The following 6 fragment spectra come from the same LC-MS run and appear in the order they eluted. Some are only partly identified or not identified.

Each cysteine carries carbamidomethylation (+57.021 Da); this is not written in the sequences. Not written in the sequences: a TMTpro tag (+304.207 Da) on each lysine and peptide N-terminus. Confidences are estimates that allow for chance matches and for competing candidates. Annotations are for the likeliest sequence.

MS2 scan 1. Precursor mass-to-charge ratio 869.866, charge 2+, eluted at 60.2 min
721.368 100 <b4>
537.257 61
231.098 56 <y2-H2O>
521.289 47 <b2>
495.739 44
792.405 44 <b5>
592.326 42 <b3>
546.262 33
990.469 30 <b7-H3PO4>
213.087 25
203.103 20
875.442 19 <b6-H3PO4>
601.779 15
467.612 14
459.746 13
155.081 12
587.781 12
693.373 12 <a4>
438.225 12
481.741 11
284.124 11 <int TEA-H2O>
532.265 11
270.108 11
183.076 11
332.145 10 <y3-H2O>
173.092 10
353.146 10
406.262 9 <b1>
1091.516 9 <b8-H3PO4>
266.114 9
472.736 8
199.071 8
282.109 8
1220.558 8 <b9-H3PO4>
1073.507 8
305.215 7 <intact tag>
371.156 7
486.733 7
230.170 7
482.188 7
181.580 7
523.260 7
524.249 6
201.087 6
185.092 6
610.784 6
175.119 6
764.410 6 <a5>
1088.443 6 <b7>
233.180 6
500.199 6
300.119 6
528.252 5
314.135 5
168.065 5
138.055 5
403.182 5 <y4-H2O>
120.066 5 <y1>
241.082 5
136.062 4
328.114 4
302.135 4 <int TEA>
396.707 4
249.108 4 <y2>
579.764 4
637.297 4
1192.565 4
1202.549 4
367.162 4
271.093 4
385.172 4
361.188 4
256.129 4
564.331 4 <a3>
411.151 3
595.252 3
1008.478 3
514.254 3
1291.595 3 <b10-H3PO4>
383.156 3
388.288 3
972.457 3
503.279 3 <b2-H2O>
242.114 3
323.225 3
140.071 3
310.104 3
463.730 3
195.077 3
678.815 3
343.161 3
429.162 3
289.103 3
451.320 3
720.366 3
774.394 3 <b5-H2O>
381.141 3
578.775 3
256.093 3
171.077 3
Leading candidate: TDAEAT(ph)DTEATET
Confidence: firm, 99%
Competing matches: n/a
Observed mass: 1737.717 Da

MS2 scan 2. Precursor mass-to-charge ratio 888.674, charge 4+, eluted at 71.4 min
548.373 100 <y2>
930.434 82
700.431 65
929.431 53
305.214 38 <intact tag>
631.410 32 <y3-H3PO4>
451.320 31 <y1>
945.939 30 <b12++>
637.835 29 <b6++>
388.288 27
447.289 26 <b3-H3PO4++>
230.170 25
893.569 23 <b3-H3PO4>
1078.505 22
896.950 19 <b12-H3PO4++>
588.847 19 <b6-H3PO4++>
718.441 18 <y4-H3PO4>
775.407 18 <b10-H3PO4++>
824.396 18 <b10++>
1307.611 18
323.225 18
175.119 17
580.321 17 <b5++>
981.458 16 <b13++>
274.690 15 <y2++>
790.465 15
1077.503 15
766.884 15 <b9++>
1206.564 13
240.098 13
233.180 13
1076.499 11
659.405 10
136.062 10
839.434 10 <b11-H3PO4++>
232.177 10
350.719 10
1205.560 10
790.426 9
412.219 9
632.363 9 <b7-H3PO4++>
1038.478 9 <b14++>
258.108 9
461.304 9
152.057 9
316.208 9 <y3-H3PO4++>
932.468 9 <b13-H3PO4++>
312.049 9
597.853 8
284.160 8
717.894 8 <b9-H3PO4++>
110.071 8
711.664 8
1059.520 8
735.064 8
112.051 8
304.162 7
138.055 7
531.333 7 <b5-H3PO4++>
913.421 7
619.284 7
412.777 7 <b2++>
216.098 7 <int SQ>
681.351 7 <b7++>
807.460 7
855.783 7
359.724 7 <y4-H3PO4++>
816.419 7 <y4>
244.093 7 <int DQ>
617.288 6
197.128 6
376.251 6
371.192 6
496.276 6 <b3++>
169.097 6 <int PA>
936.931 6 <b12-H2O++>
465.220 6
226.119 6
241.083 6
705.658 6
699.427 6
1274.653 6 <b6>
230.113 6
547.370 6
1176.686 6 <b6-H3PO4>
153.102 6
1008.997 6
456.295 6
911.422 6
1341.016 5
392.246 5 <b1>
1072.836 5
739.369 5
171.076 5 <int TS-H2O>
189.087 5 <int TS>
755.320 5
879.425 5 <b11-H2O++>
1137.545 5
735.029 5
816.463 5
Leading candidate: SKS(ph)PADSGNDQDANGTSSSQLST(ph)PK
Confidence: firm, 98%
Competing matches: n/a
Observed mass: 3550.667 Da

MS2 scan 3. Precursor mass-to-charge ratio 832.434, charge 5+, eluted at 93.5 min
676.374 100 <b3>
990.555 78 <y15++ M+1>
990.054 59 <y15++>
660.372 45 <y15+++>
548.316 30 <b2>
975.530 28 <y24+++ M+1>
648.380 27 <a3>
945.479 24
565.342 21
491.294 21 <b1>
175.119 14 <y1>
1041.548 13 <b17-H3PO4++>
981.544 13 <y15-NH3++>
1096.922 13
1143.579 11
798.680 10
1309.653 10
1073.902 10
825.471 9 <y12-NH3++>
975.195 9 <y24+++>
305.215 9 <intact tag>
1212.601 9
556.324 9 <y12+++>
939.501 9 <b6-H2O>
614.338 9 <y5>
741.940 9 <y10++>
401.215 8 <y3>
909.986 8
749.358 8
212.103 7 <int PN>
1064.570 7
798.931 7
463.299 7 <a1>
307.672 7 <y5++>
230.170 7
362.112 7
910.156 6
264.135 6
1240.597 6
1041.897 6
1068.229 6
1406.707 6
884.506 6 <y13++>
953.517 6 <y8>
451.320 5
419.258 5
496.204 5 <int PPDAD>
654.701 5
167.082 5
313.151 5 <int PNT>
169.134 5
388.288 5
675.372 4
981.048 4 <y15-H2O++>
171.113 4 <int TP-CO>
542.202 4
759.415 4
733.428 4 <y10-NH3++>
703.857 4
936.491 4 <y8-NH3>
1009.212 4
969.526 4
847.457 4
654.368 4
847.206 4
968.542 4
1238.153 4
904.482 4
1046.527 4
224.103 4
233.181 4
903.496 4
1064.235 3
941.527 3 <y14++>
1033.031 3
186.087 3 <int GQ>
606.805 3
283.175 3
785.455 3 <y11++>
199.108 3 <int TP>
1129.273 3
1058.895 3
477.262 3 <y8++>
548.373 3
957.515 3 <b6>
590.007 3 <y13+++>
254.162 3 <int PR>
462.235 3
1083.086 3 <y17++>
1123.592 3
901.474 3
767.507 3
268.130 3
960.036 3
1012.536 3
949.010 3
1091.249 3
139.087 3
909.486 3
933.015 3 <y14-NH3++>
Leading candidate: WGQPPSPT(ph)PVPRPPDADPNTPSPKPLEGRPER
Confidence: fair, 80%
Competing matches: WGQPPS(ph)PTPVPRPPDADPNTPSPKPLEGRPER (speculative, 20%)
Too few site-determining ions to place the modification firmly.
Observed mass: 4157.134 Da

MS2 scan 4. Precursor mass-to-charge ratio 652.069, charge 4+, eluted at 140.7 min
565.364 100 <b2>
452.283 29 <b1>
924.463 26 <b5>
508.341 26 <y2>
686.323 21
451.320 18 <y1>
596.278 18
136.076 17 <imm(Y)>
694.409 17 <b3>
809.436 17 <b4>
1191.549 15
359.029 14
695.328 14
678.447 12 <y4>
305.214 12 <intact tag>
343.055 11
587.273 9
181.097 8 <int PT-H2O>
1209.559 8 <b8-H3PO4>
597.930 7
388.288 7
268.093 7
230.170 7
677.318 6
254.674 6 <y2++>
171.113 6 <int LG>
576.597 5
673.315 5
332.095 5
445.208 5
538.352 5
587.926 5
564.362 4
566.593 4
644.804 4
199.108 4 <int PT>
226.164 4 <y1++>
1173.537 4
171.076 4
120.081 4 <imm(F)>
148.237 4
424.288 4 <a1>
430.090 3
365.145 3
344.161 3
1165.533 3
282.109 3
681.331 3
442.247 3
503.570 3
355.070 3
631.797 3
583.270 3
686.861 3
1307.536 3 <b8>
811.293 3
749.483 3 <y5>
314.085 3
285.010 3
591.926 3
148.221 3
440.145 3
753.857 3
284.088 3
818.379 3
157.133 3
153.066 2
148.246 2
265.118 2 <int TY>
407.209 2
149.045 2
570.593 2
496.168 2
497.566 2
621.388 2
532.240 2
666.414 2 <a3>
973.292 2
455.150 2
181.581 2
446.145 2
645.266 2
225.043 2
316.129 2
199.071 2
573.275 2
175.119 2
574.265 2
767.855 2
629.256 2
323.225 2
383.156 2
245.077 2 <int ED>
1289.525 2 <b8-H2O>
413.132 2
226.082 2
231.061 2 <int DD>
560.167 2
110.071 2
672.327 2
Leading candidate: FLEDDTS(ph)DPTYTSALGGK
Confidence: tentative, 60%
Competing matches: FLEDDT(ph)SDPTYTSALGGK (speculative, 35%)
Too few site-determining ions to place the modification firmly.
Observed mass: 2604.247 Da

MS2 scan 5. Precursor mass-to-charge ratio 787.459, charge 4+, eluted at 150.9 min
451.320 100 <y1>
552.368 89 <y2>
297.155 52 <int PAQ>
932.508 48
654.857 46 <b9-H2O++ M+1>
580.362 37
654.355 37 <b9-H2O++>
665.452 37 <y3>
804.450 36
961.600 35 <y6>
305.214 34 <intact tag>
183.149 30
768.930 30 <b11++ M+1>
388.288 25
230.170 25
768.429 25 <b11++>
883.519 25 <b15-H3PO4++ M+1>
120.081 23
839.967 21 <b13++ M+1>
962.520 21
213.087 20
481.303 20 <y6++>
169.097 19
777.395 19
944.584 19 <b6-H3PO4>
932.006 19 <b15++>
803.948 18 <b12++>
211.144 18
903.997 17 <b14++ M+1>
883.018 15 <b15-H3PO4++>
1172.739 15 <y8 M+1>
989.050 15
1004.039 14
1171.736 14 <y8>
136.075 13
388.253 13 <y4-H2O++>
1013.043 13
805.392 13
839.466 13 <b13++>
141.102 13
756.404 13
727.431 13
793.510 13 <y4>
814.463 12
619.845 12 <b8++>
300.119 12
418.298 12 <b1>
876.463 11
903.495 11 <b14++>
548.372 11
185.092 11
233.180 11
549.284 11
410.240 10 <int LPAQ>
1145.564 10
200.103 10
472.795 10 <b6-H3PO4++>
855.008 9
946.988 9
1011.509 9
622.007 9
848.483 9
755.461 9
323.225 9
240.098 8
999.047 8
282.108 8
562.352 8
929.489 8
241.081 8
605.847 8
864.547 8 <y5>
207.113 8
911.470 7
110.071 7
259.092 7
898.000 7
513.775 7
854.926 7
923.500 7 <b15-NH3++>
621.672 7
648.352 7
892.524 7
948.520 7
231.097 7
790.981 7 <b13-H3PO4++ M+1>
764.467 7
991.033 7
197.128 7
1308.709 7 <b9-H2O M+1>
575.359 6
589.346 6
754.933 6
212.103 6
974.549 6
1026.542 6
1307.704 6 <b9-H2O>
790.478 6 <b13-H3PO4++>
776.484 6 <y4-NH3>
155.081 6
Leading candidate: LSLTRS(ph)PVSPLAAQGIPLPAQLTK
Confidence: tentative, 45%
Competing matches: LS(ph)LTRSPVSPLAAQGIPLPAQLTK (tentative, 40%); LSLT(ph)RSPVSPLAAQGIPLPAQLTK (speculative, 15%)
Too few site-determining ions to place the modification firmly.
Observed mass: 3145.807 Da

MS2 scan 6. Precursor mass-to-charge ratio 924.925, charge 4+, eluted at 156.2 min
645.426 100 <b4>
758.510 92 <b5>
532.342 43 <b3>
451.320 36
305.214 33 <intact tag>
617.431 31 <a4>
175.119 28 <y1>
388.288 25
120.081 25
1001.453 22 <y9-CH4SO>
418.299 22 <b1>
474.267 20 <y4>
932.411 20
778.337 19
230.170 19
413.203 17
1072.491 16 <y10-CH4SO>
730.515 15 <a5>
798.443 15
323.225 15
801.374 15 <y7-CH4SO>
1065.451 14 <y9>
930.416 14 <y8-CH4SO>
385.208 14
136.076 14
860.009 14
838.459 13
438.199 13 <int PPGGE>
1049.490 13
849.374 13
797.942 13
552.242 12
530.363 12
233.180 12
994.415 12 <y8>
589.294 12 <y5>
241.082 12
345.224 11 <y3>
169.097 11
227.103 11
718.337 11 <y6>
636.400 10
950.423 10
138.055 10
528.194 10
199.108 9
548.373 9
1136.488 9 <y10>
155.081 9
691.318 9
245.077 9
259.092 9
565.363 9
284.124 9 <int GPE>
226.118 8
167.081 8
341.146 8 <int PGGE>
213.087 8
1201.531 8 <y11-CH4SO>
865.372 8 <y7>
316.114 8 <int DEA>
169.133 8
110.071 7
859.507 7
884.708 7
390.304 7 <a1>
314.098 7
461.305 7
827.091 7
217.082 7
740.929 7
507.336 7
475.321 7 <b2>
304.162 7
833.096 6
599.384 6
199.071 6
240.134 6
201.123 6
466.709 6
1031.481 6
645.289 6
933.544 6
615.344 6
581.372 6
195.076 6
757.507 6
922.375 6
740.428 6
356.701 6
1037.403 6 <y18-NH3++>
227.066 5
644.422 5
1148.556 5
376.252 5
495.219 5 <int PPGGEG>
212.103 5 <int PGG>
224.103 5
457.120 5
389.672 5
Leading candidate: LGGLLPPGGEGGPEATVVS(ph)DEDEAAEM(ox)EDEAVR
Confidence: tentative, 55%
Competing matches: LGGLLPPGGEGGPEAT(ph)VVSDEDEAAEM(ox)EDEAVR (speculative, 35%)
Too few site-determining ions to place the modification firmly.
Observed mass: 3695.671 Da

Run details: The biological material was derived from Homo sapiens. Organoids were sonicated and digested with trypsin on S-Traps, then labelled in five TMTpro 16-plexes with a pooled reference channel. Peptides were split for high-pH reverse-phase fractionation (8 fractions) and Fe-NTA phosphopeptide enrichment (5 fractions), then analysed on an Orbitrap Fusion Lumos. The sample: material: cortical organoids. The proteins were cleaved with trypsin. Tandem mass spectra were obtained on Orbitrap Fusion Lumos by means of HCD fragmentation.